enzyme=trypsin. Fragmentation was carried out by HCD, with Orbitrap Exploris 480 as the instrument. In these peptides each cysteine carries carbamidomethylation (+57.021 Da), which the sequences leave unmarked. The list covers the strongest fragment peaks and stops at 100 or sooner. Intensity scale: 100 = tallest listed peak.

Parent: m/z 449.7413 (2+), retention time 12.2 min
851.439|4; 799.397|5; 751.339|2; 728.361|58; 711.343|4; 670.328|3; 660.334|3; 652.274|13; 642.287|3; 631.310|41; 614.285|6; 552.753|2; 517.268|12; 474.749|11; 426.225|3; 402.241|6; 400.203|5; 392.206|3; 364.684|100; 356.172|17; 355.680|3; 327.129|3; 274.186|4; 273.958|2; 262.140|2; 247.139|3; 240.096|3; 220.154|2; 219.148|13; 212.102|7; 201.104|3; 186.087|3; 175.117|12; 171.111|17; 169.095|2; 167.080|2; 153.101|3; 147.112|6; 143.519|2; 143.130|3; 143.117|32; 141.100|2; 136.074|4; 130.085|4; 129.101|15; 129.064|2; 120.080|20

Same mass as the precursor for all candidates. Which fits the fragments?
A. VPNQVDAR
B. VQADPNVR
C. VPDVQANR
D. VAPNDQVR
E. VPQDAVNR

Candidate D: VAPNDQVR. Ion matches (b and y): 3 for A, 4 for B, 3 for C, 10 for D and 3 for E.

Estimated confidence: 99%
Labelled peaks: 141.10: internal AP-CO, 143.12: a2, 153.10: b2-H2O, 169.10: internal AP, 171.11: b2, 175.12: y1, 212.10: internal PN, 274.19: y2, 327.13: internal PND, 355.68: y6-H2O++, 356.17: y6-NH3++, 364.68: y6++, 400.20: y7++, 402.24: y3, 517.27: y4, 614.29: y5-NH3, 631.31: y5, 728.36: y6, 799.40: y7